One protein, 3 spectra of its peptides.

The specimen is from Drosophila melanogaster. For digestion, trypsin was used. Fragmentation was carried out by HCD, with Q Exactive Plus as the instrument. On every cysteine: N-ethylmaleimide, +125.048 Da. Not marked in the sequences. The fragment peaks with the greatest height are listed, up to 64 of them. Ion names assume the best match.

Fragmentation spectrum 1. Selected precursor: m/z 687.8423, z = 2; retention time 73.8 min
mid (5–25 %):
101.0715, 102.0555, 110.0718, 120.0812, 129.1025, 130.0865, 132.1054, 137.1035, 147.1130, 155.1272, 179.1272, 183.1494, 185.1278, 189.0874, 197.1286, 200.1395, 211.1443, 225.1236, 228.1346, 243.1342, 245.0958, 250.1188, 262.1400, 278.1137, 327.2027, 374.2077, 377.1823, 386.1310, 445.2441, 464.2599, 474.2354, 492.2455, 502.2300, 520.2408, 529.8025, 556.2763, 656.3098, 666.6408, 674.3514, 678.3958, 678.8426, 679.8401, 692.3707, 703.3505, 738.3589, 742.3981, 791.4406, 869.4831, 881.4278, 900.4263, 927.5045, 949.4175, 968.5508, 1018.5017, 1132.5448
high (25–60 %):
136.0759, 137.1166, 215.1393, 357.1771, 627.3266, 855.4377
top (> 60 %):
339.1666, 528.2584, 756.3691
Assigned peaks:
* 102.0555 = a(1)
* 136.0759 = immonium Y
* 137.1166 = y(1)-H2O
* 155.1272 = y(1)
* 197.1286 = int. VP
* 200.1395 = int. LN-CO
* 215.1393 = a(2)
* 225.1236 = b(2)-H2O
* 228.1346 = int. LN
* 243.1342 = b(2)
* 245.0958 = int. PM[Oxidation]
* 250.1188 = int. NY-CO
* 278.1137 = int. NY
* 339.1666 = b(3)-H2O
* 357.1771 = b(3)
* 377.1823 = int. NYV
* 464.2599 = y(4)-CH4SO
* 492.2455 = a(4)
* 502.2300 = b(4)-H2O
* 520.2408 = b(4)
* 528.2584 = y(4)
* 627.3266 = y(5)
* 692.3707 = y(6)-CH4SO
* 738.3589 = y(6)-H2O
* 756.3691 = y(6)
* 791.4406 = y(7)-CH4SO
* 855.4377 = y(7)
* 1018.5017 = y(8)
* 1132.5448 = y(9)
Shortlist:
1. ELNYVEVPM[Oxidation]EK[Label:13C(6)15N(2)] (99%)

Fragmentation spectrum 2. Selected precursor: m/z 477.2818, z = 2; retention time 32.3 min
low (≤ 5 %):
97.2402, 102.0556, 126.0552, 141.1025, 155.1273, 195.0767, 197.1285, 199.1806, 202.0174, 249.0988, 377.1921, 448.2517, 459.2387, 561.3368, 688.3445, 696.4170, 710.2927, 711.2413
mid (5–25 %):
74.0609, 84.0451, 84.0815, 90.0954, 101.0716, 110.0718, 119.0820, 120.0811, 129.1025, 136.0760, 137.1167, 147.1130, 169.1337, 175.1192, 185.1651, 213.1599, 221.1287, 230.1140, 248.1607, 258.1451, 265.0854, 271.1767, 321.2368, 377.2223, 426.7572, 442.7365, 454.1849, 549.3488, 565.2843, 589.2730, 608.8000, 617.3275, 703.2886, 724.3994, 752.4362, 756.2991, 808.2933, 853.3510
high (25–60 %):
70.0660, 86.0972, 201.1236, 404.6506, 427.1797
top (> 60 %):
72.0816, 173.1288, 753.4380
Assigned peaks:
* 72.0816 = immonium V
* 74.0609 = a(1)
* 86.0972 = immonium L/I
* 120.0811 = immonium F
* 137.1167 = y(1)-H2O
* 155.1273 = y(1)
* 173.1288 = a(2)
* 201.1236 = b(2)
* 258.1451 = b(3)
* 321.2368 = y(2)
* 377.2223 = y(6)++
* 426.7572 = y(7)++
* 549.3488 = y(4)
* 696.4170 = y(5)
* 753.4380 = y(6)
Shortlist:
1. TVGFIDR[Label:13C(6)15N(4)]K[Label:13C(6)15N(2)] (99%)

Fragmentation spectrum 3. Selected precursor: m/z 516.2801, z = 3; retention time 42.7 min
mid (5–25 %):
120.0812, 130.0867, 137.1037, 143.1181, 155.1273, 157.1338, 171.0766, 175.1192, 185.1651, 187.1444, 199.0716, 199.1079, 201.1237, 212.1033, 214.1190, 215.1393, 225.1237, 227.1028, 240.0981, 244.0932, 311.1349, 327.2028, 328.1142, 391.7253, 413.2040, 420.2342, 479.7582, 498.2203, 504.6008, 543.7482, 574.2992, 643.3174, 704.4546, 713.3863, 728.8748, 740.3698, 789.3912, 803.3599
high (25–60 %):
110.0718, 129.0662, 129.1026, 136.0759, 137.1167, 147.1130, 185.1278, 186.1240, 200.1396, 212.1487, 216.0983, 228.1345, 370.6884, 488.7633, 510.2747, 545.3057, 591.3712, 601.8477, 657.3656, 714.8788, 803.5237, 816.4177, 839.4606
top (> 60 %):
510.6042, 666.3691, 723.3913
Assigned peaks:
* 110.0718 = immonium H
* 120.0812 = immonium F
* 137.1167 = y(1)-H2O
* 155.1273 = y(1)
* 199.0716 = b(2)-NH3
* 212.1487 = y(2)
* 216.0983 = b(2)
* 244.0932 = int. NE
* 328.1142 = b(3)-NH3
* 420.2342 = y(7)++
* 479.7582 = y(8)-H2O++
* 488.7633 = y(8)++
* 510.2747 = p-H2O+++
* 510.6042 = p-NH3+++
* 545.3057 = y(9)++
* 601.8477 = y(10)++
* 657.3656 = y(11)-H2O++
* 666.3691 = y(11)++
* 714.8788 = y(12)-NH3++
* 723.3913 = y(12)++
* 839.4606 = y(7)
Shortlist:
1. TNELLHSFK[Label:13C(6)15N(2)]QEGK[Label:13C(6)15N(2)] (99%)

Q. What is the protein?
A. U3 small nucleolar RNA-associated protein 18 homolog (wcd, Q9V7P1).

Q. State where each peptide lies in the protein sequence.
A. ELNYVEVPMEK (45-55), TVGFIDRK (172-179), TNELLHSFKQEGK (323-335).

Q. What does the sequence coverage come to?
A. 32 of 506 residues (6%).